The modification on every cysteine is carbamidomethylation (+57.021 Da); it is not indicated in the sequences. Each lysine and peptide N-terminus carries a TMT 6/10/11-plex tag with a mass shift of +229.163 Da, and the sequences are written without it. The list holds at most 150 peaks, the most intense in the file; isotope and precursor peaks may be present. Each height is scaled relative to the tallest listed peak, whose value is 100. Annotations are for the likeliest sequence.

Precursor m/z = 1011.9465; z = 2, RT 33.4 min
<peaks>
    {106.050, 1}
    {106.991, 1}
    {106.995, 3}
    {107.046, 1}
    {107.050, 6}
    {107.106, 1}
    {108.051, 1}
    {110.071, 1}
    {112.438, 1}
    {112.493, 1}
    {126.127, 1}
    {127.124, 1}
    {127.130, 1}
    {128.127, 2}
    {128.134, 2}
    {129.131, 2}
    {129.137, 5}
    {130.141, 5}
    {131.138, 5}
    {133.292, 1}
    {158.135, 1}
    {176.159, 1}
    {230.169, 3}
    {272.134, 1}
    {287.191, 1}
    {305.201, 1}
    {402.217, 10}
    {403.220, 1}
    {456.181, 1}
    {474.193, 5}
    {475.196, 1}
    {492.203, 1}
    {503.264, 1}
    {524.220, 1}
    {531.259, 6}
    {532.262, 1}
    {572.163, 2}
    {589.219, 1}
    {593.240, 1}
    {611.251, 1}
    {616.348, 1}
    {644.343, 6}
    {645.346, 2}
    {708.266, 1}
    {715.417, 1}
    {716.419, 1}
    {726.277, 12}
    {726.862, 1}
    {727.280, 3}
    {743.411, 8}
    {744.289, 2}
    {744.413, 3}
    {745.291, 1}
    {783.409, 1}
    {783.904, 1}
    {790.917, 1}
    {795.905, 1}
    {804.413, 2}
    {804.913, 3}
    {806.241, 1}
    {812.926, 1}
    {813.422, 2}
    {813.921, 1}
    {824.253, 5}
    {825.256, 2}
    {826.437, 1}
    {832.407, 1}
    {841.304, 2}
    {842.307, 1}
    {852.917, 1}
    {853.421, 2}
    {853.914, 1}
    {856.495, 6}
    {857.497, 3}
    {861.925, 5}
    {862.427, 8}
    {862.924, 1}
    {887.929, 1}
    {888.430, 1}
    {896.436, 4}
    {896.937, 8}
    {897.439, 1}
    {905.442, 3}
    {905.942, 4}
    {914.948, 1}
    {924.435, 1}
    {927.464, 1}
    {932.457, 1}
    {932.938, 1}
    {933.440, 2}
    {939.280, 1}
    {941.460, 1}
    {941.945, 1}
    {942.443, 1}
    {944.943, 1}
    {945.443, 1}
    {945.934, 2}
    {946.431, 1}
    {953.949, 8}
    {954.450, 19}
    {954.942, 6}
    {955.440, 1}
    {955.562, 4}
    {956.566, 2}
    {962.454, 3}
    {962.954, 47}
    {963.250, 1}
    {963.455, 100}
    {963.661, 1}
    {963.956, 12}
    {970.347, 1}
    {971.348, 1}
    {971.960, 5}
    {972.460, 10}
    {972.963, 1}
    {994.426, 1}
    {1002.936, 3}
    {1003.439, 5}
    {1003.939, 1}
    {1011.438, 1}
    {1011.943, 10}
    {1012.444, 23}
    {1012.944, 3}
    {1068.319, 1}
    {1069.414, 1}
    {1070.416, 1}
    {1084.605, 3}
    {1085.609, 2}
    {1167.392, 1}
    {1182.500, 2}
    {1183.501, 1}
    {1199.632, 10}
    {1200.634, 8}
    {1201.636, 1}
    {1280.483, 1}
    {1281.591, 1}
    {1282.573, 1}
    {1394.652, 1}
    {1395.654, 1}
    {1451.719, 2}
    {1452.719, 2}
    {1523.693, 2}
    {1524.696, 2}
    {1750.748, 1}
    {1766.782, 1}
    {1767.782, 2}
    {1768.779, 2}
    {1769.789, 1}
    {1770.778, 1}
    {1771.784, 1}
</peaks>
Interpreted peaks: 963.455 parent-H3PO4²⁺+i, 962.954 parent-H3PO4²⁺, 1012.444 parent²⁺+i, 963.956 parent-H3PO4²⁺+2i, 726.277 y_6-H3PO4, 1199.632 b_9, 1011.943 parent²⁺, 402.217 b_2, 896.937 b_14-H3PO4²⁺+i, 743.411 b_5, 862.427 b_13²⁺+i, 1200.634 b_9+i, 531.259 b_3, 644.343 b_4, 856.495 b_6, 861.925 b_13²⁺, 1003.439 parent-NH3²⁺, 130.141 tag reporter, 474.193 y_4-H3PO4, 824.253 y_6, 131.138 tag reporter, 129.137 tag reporter, 896.436 b_14-H3PO4²⁺, 955.562 b_7, 727.280 y_6-H3PO4+i, 1012.944 parent²⁺+2i, 744.413 b_5+i, 1084.605 b_8, 857.497 b_6+i, 804.913 b_12²⁺+i, 230.169 intact tag, 1002.936 parent-H2O²⁺, 1452.719 b_11+i, 956.566 b_7+i, 128.127 tag reporter, 572.163 y_4, 804.413 b_12²⁺, 128.134 tag reporter, 645.346 b_4+i, 129.131 tag reporter, 1451.719 b_11, 1182.500 y_10-H3PO4, 841.304 y_7-H3PO4, 1085.609 b_8+i, 853.421 b_13-H2O²⁺+i, 825.256 y_6+i, 1523.693 y_13-H3PO4, 1524.696 y_13-H3PO4+i, 126.127 tag reporter, 127.130 tag reporter, 1183.501 y_10-H3PO4+i, 287.191 b_1, 127.124 tag reporter, 897.439 b_14-H3PO4²⁺+2i, 616.348 a_4, 403.220 b_2+i, 1069.414 y_9-H3PO4, 532.262 b_3+i, 715.417 a_5, 970.347 y_8-H3PO4, 503.264 a_3, 524.220 int(DHDR), 1070.416 y_9-H3PO4+i, 1395.654 y_12-H3PO4+i, 862.924 b_13²⁺+2i, 852.917 b_13-H2O²⁺, 475.196 y_4-H3PO4+i, 1280.483 y_10, 1003.939 parent-NH3²⁺+i, 939.280 y_7, 1394.652 y_12-H3PO4, 842.307 y_7-H3PO4+i, 110.071 imm H, 795.905 b_12-NH3²⁺, 806.241 y_6-H2O, 971.348 y_8-H3PO4+i, 589.219 y_5-H3PO4, 272.134 int(DR), 1167.392 y_9, 1201.636 b_9+2i, 716.419 a_5+i, 1068.319 y_8
Interpretation: GDELVLVEDHDRDS[+79.9663]D [99%]
Chemical formula: C77[13C]4H129N21[15N]O36P
Monoisotopic mass: 2021.8782 Da
Error: +0.1 ppm
Matched intensity: 77%
Protein: Caveolae-associated protein 1b (cavin1b, A6NA21)
Taxon: Danio rerio
Measured neutral mass: 2021.878 Da
Order not fixed by the main ion series: H10-D11, S14-D15

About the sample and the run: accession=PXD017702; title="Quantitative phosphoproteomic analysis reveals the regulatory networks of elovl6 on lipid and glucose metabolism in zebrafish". Species: Danio rerio. Sample conditions: material: liver; extract: IMAC phosphopeptide enrichment; tmt mix: wild type and elovl6 knockout livers. Proteolytic enzyme: trypsin. Instrument: Q Exactive Plus (fragmentation by HCD).